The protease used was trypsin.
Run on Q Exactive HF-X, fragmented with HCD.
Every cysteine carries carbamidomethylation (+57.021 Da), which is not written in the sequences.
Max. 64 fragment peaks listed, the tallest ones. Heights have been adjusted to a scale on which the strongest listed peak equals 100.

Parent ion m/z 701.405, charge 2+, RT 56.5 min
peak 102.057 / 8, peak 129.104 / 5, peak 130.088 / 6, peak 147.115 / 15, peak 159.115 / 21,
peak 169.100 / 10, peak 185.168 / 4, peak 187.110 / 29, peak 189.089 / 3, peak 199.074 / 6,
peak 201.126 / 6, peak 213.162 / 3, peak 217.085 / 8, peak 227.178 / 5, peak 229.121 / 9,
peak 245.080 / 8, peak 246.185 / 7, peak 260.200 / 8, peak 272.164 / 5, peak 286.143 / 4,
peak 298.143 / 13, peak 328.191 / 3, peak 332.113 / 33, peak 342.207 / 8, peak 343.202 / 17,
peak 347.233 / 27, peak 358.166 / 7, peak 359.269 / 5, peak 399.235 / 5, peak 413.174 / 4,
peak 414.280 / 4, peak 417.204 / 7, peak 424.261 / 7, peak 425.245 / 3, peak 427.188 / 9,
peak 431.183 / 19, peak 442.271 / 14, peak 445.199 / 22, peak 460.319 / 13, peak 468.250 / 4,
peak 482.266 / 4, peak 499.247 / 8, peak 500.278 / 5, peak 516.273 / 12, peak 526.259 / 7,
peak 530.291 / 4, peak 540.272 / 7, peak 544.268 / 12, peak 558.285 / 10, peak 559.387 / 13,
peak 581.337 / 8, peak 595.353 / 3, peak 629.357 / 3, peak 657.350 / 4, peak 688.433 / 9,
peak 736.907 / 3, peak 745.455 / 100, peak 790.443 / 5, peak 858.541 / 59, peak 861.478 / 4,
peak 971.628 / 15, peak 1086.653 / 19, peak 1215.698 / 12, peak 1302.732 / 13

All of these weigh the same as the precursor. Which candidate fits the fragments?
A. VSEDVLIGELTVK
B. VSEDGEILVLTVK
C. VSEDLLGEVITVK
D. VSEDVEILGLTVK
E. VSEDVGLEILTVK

VSEDLLGEVITVK, candidate C. Match counts for b and y ions: 10 for A, 11 for B, 16 for C, 10 for D and 10 for E.

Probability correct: 0.99
Marked peaks: immonium E 102.057, y1-H2O 129.104, y1-NH3 130.088, y1 147.115, a2 159.115, b2-H2O 169.100, VI-CO internal 185.168, b2 187.110, SE-CO internal 189.089, SE-H2O internal 199.074, TV internal 201.126, VI internal 213.162, SE internal 217.085, LL internal 227.178, DL internal 229.121, ED internal 245.080, y2 246.185, GEV internal 286.143, b3-H2O 298.143, SED internal 332.113, DLL internal 342.207, y3 347.233, EDL internal 358.166, b4-H2O 413.174, b4 431.183, SEDL internal 445.199, y4 460.319, a5 516.273, b5-H2O 526.259, b5 544.268, y5 559.387, a6 629.357, b6 657.350, y6 688.433, y7 745.455, y8 858.541, y9 971.628, y10 1086.653, y11 1215.698, y12 1302.732